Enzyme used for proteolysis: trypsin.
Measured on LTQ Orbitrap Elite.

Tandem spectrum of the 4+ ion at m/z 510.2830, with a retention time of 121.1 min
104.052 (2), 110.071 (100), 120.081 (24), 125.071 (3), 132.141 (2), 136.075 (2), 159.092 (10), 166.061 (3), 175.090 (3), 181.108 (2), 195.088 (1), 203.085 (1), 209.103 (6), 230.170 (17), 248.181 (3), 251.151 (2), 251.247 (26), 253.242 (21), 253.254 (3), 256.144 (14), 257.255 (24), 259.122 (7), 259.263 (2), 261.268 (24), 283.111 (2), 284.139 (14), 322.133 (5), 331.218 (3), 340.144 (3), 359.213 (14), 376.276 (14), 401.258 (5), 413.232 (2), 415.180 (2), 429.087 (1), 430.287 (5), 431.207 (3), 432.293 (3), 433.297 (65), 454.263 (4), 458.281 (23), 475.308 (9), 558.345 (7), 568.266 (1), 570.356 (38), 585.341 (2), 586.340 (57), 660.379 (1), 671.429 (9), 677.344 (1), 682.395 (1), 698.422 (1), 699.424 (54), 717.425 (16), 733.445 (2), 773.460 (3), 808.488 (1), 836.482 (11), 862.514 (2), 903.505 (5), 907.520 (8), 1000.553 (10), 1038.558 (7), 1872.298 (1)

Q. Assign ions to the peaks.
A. {"376.28": "y1", "433.30": "y2", "570.36": "y3", "717.43": "y4", "903.51": "y5", "1000.55": "y6", "359.21": "b1", "458.28": "b2", "586.34": "b3", "699.42": "b4", "836.48": "b5", "907.52": "b6", "454.26": "b6^2", "1038.56": "b7", "682.40": "b4-NH3", "331.22": "a1", "430.29": "a2", "558.35": "a3", "671.43": "a4", "808.49": "a5", "175.09": "AM-CO internal", "181.11": "HA-CO internal", "195.09": "HG internal", "203.09": "AM internal", "209.10": "HA internal", "251.15": "LH internal", "256.14": "PW-CO internal", "284.14": "PW internal", "340.14": "HAM internal", "415.18": "MPW internal", "431.21": "PWF internal", "568.27": "PWFH internal", "104.05": "Imm-M", "110.07": "Imm-H", "120.08": "Imm-F", "159.09": "Imm-W", "230.17": "tag ion"}

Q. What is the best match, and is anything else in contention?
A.
1. [+229.1629]-EVQLHAMPWFHGK[+229.1629] - high

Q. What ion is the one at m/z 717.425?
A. m/z 717.425 is identified as y4, representing the last 4 residues (FHGK), charge 1+.

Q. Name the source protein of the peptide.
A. Tyrosine-protein kinase (MGAL_10B051733, A0A8B6C3T8), residues 75 to 87.

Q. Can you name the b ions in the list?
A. b1, b2, b3, b4, b5, b6 and b7.

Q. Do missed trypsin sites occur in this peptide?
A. There are none.